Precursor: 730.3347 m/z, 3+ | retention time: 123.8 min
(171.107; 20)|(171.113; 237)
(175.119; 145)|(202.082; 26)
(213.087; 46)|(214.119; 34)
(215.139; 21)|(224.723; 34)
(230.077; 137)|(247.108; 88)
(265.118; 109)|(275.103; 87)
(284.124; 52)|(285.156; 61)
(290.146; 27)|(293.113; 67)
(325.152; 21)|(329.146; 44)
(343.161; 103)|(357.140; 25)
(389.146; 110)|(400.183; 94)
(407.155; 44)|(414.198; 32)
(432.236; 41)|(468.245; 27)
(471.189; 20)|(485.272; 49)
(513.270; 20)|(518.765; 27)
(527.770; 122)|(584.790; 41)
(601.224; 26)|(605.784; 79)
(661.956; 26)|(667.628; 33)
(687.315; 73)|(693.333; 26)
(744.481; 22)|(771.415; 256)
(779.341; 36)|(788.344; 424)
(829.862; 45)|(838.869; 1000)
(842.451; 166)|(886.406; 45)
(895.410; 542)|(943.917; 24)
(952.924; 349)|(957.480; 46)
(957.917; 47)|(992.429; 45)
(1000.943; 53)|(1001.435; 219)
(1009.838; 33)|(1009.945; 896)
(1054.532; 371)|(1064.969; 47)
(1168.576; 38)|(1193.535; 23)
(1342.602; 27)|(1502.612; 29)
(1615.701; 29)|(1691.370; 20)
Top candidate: AVNDLTDSYGQEWTYRDR
How sure: secure, 99%
Modifications: none
Monoisotopic mass: 2187.9821 Da
Precursor mass error: +0.1 ppm
Matched intensity: 71%
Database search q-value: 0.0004
Neutral mass: 2187.982 Da
Residues the ladder does not order: A1-V2, D7-S8, G10-R16
Fragment ions:
(171.107; 20) [unassigned]|(171.113; 237) [b2]
(175.119; 145) [y1]|(202.082; 26) [int(ND-CO)]
(213.087; 46) [unassigned]|(214.119; 34) [int(VN)]
(215.139; 21) [int(LT)]|(224.723; 34) [unassigned]
(230.077; 137) [int(ND)]|(247.108; 88) [int(TY-H2O)]
(265.118; 109) [int(TY)]|(275.103; 87) [unassigned]
(284.124; 52) [unassigned]|(285.156; 61) [b3]
(290.146; 27) [y2]|(293.113; 67) [unassigned]
(325.152; 21) [unassigned]|(329.146; 44) [int(VND)]
(343.161; 103) [int(NDL)]|(357.140; 25) [unassigned]
(389.146; 110) [unassigned]|(400.183; 94) [b4]
(407.155; 44) [unassigned]|(414.198; 32) [unassigned]
(432.236; 41) [unassigned]|(468.245; 27) [unassigned]
(471.189; 20) [unassigned]|(485.272; 49) [a5]
(513.270; 20) [b5]|(518.765; 27) [unassigned]
(527.770; 122) [unassigned]|(584.790; 41) [unassigned]
(601.224; 26) [unassigned]|(605.784; 79) [y9++]
(661.956; 26) [unassigned]|(667.628; 33) [unassigned]
(687.315; 73) [y10++]|(693.333; 26) [y5-NH3]
(744.481; 22) [unassigned]|(771.415; 256) [unassigned]
(779.341; 36) [y12-H2O++]|(788.344; 424) [y12++]
(829.862; 45) [y13-H2O++]|(838.869; 1000) [y13++]
(842.451; 166) [unassigned]|(886.406; 45) [y14-H2O++]
(895.410; 542) [y14++]|(943.917; 24) [y15-H2O++]
(952.924; 349) [y15++]|(957.480; 46) [unassigned]
(957.917; 47) [unassigned]|(992.429; 45) [unassigned]
(1000.943; 53) [y16-H2O++]|(1001.435; 219) [y16-NH3++]
(1009.838; 33) [unassigned]|(1009.945; 896) [y16++]
(1054.532; 371) [unassigned]|(1064.969; 47) [unassigned]
(1168.576; 38) [unassigned]|(1193.535; 23) [y9-NH3]
(1342.602; 27) [unassigned]|(1502.612; 29) [unassigned]
(1615.701; 29) [unassigned]|(1691.370; 20) [unassigned]

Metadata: The sample is from Drosophila melanogaster. The study asks how the E3 ubiquitin ligase Hakai contributes to the m6A mRNA methyltransferase complex in Drosophila S2R+ cells. Proteome analyses compared Hakai-depleted cells with lacZ dsRNA control cells using SILAC forward and reverse label swaps, and label-free proteomes were acquired for control knockdowns. Sample details: strain: S2R+; material: cells; genotype: control knockdown (lacZ dsRNA). Digested with trypsin. The peptide ions were fragmented by HCD; the mass spectrometer was Q Exactive Plus.